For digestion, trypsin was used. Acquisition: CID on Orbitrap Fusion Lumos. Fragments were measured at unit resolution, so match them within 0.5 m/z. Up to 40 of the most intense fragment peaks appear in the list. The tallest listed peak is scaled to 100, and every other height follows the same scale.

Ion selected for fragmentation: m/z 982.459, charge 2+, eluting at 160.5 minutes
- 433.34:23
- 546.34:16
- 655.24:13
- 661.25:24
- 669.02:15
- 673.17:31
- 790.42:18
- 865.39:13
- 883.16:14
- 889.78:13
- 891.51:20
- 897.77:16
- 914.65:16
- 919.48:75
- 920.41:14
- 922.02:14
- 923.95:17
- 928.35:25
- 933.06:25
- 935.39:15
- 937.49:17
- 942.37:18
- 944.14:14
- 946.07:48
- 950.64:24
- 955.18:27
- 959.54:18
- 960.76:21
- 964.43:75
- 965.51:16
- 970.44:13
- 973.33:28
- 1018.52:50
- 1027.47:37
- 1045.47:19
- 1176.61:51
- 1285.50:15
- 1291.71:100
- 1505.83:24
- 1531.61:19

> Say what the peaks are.
y10 at 1291.71; y6 at 919.48; y9 at 1176.61; y7 at 1018.52; b9 at 946.07; b10-H2O at 1027.47; b6 at 673.17; prec-H2O++ at 973.33; b9-H2O at 928.35; y4 at 661.25; y12 at 1505.83; y2 at 433.34; b14 at 1531.61; b10 at 1045.47; y5 at 790.42; y3 at 546.34; b12-H2O at 1285.50; y6 iso1 at 920.41; b6-H2O at 655.24

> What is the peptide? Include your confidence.
DDEVDVDGTVEEDLGK(tmt) (confidence 99%)

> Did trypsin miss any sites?
None present.

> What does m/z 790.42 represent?
The ion at m/z 790.42 is y5, corresponding to the last 5 residues (EDLGK), charge 1+.

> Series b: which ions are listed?
b6, b9, b10 and b14.

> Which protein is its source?
Endoplasmin (Hsp90b1, Q66HD0), residues 22 to 37 (shared; other genes: 1).